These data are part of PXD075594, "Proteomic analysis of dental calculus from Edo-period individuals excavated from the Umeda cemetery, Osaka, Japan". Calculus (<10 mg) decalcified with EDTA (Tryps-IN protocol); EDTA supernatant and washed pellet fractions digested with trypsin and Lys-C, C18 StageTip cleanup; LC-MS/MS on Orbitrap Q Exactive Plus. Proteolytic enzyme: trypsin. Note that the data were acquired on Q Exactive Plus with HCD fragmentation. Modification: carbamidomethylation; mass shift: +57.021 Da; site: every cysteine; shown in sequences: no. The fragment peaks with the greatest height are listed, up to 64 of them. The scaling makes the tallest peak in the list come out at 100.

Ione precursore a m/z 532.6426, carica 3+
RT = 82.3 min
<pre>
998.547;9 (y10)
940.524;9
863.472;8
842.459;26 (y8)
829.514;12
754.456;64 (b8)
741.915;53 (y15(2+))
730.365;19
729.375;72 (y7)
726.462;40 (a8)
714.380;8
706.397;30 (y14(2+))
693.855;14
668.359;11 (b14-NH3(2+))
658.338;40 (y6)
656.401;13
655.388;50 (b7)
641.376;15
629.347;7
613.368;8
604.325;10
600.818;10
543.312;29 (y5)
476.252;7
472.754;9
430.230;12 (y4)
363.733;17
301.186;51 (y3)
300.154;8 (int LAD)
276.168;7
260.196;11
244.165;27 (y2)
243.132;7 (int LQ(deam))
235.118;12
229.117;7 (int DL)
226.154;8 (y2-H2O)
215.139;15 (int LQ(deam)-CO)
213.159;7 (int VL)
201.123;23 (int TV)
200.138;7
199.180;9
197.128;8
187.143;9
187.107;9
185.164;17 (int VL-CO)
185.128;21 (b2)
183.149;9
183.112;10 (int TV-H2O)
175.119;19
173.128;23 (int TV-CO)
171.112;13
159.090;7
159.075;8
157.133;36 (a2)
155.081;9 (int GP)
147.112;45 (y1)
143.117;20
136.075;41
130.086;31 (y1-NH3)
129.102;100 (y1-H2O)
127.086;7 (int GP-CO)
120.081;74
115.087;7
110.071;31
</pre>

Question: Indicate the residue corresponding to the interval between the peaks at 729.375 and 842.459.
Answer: gap=113.084; residue=leucine or isoleucine (L/I); residue mass=113.084

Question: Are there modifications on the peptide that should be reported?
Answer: Yes. Present: deamidation on Q13.

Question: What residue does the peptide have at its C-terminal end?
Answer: The residue is lysine (K).

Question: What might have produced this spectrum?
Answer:
- IAGRTVGVLADLQ(deam)GPK (secure)

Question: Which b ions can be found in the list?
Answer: b2, b7 and b8.

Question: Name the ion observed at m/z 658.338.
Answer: That's y6 at m/z 658.338, in other words the last 6 residues (DLQGPK), charge 1+.